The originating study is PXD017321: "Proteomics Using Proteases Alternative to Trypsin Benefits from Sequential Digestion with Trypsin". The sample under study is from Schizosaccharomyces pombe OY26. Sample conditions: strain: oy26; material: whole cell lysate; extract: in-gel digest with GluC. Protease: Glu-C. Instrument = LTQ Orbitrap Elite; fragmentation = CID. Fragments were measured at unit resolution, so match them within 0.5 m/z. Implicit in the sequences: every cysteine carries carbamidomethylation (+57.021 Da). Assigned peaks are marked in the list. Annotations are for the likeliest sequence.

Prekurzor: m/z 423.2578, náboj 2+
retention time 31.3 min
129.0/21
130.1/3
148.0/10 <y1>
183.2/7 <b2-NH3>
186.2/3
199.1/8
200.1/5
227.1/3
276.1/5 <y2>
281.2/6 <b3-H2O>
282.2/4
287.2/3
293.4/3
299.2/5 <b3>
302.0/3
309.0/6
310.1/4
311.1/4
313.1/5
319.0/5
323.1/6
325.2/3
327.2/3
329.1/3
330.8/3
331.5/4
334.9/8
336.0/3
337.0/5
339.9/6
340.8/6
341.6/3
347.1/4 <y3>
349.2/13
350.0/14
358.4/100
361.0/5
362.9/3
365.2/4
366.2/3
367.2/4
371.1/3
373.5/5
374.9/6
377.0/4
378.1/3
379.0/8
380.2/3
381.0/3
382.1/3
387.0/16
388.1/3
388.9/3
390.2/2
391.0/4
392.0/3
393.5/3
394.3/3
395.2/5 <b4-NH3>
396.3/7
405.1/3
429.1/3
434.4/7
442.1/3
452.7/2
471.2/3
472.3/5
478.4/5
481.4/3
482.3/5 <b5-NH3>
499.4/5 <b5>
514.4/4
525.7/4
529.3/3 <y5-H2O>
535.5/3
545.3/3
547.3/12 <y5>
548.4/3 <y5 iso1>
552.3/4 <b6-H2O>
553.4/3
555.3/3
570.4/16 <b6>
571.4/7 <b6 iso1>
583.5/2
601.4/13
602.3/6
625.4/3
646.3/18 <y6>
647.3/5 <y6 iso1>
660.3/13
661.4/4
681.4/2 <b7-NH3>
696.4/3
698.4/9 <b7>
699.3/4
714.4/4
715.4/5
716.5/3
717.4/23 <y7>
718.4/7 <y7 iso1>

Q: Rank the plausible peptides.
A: KAVLSAKE (almost certain)

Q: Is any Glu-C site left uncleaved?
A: No missed sites.

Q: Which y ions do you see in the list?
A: y1, y2, y3, y5, y6 and y7.

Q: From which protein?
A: N-terminal acetyltransferase B complex subunit arm1 (arm1, Q9Y809), residues 625 to 632.